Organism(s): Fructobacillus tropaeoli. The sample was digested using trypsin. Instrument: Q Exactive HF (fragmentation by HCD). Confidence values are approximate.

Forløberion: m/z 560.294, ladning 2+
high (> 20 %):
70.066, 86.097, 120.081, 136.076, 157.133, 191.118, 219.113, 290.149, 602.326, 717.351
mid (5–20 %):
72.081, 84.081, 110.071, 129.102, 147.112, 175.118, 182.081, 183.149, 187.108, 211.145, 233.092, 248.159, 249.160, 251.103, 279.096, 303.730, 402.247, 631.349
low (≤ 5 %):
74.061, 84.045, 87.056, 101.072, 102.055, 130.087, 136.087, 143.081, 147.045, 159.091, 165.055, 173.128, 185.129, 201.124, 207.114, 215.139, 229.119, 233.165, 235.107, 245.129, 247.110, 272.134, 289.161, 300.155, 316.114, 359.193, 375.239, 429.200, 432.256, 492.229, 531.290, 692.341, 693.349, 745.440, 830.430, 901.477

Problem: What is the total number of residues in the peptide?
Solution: The peptide has 10 residues.

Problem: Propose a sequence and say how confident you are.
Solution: FAAIDAEINR [very strong]

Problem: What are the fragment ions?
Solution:
84.05	imm E-H2O
86.10	imm L/I
87.06	imm N
102.06	imm E
120.08	imm F
143.08	internal AA
157.13	internal AI-CO
175.12	y1
185.13	internal AI
191.12	a2
201.12	internal ID-CO
219.11	b2
229.12	internal ID
272.13	b3-H2O
289.16	y2
290.15	b3
300.16	internal AID
316.11	internal DAE
402.25	y3
429.20	internal IDAE
531.29	y4
602.33	y5
717.35	y6
830.43	y7
901.48	y8

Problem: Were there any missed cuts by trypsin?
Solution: There are none.